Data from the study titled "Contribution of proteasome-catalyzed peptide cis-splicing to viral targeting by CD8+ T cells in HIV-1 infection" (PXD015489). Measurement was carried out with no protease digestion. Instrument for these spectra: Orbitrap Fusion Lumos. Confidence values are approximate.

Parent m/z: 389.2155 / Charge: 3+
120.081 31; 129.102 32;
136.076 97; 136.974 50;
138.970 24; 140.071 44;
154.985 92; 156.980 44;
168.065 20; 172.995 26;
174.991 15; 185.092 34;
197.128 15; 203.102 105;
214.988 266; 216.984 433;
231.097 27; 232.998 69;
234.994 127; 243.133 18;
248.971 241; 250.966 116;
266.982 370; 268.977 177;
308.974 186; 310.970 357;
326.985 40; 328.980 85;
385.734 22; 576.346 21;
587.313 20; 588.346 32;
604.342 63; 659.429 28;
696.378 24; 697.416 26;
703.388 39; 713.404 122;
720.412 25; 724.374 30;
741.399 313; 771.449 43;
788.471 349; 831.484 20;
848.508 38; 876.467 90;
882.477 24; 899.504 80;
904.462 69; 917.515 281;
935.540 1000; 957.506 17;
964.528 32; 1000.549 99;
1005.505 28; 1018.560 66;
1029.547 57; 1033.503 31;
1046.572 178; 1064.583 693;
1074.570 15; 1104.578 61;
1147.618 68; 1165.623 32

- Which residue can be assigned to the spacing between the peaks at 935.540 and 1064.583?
  The peaks are 129.043 apart, matching glutamate (E) with residue mass 129.043.

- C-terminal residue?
  The residue is phenylalanine (F).

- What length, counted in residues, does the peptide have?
  9 residues long.

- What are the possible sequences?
  - TESKLRREF | very strong

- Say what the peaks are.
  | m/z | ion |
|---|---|
| 120.081 | immonium F |
| 203.102 | a2 |
| 231.097 | b2 |
| 703.388 | y5-NH3 |
| 720.412 | y5 |
| 831.484 | y6-NH3 |
| 848.508 | y6 |
| 935.540 | y7 |
| 1000.549 | b8 |
| 1046.572 | y8-H2O |
| 1064.583 | y8 |
| 1165.623 | precursor |

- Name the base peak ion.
  mz=935.540; ion=y7; description=the last 7 residues (SKLRREF), charge 1+

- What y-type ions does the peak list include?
  y5, y6, y7 and y8.

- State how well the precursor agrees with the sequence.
  The calculated m/z equals 389.2157; accordingly, the error equals -0.4 ppm.

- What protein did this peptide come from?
  U1 small nuclear ribonucleoprotein 70 kDa (SNRNP70, P08621), residues 115 to 123.